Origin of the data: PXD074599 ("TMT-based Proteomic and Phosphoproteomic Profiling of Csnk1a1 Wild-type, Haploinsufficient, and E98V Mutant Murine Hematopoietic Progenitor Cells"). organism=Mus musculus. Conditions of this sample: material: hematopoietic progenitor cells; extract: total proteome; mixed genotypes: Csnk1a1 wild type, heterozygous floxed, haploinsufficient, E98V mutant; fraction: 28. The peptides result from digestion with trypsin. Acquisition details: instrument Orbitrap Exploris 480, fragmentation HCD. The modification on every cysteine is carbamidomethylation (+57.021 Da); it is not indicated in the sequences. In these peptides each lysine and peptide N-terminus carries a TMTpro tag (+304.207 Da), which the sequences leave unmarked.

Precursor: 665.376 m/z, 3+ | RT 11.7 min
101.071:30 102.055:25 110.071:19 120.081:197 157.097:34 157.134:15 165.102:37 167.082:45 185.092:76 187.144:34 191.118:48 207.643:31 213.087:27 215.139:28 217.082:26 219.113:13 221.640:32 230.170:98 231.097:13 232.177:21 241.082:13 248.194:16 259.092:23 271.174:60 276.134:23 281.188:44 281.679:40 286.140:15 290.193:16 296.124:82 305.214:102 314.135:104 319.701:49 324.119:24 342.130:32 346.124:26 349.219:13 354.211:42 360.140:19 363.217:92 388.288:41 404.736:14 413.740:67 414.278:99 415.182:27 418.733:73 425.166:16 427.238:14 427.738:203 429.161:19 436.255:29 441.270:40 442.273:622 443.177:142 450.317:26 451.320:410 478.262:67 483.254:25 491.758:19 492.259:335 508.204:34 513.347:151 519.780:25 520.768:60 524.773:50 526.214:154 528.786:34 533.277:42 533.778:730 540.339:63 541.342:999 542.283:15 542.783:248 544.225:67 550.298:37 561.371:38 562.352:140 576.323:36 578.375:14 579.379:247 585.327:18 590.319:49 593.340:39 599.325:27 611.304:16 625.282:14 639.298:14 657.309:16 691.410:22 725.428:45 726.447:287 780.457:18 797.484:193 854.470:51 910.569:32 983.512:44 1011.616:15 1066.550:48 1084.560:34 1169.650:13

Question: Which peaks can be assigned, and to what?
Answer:
451.320: y1
579.379: y2
290.193: y2 2+
726.447: y3
797.484: y4
910.569: y5
1011.616: y6
442.273: b1
221.640: b1 2+
541.342: b2
271.174: b2 2+
319.701: b3 2+
725.428: b4
363.217: b4 2+
854.470: b5
427.738: b5 2+
983.512: b6
492.259: b6 2+
1084.560: b7
542.783: b7 2+
599.325: b8 2+
561.371: y2-H2O
562.352: y2-NH3
281.679: y2-NH3 2+
780.457: y4-NH3
354.211: b4-H2O 2+
418.733: b5-H2O 2+
483.254: b6-H2O 2+
1066.550: b7-H2O
533.778: b7-H2O 2+
590.319: b8-H2O 2+
414.278: a1
513.347: a2
157.097: int(PS-CO)
167.082: int(PS-H2O)
185.092: int(PS)
187.144: int(TL-CO)
191.118: int(AF-CO)
213.087: int(ET-H2O)
215.139: int(TL)
217.082: int(SE)
219.113: int(AF)
231.097: int(ET)
241.082: int(EE-H2O)
259.092: int(EE)
276.134: int(FQ)
296.124: int(PSE-H2O)
314.135: int(PSE)
342.130: int(EET-H2O)
346.124: int(SEE)
360.140: int(EET)
443.177: int(PSEE)
544.225: int(PSEET)
657.309: int(PSEETL)
101.071: imm. Q
102.055: imm. E
110.071: imm. H
120.081: imm. F
305.214: tag ion

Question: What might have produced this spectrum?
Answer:
1. HVPSEETLAFQK [near certain]

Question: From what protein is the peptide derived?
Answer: Phosphatidylinositol 4,5-bisphosphate 3-kinase catalytic subunit gamma isoform (Pik3cg, Q9JHG7), residues 141 to 152.

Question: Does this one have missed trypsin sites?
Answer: No missed cleavages.

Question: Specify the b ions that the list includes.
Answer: b1, b2, b3, b4, b5, b6, b7 and b8.